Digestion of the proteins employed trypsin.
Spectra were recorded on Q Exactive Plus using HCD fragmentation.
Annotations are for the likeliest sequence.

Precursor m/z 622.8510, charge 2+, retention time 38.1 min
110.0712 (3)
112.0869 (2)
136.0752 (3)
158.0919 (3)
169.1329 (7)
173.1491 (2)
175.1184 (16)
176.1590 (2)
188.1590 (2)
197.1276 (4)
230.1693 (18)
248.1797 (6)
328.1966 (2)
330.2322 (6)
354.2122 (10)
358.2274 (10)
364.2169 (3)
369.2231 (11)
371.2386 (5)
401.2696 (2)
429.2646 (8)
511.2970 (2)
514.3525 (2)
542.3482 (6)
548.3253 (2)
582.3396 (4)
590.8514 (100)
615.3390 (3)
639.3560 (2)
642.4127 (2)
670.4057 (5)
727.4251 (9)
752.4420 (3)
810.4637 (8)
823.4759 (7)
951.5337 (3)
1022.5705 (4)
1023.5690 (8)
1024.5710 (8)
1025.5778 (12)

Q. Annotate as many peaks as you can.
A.
112.0869: R-NH3 immonium
158.0919: y1-NH3
175.1184: y1
230.1693: intact tag
330.2322: a1
354.2122: y3-NH3
358.2274: b1
371.2386: y3
401.2696: a2
429.2646: b2
511.2970: y5-CH4SO
514.3525: a3
542.3482: b3
590.8514: precursor-CH4SO++
639.3560: y6-CH4SO
642.4127: a4
670.4057: b4
727.4251: b5
752.4420: y7-CH4SO
810.4637: b6-CH4SO
823.4759: y8-CH4SO

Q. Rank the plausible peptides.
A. (tmt)-QALQGM(ox)PVR [99%]

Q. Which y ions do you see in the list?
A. y1 and y3.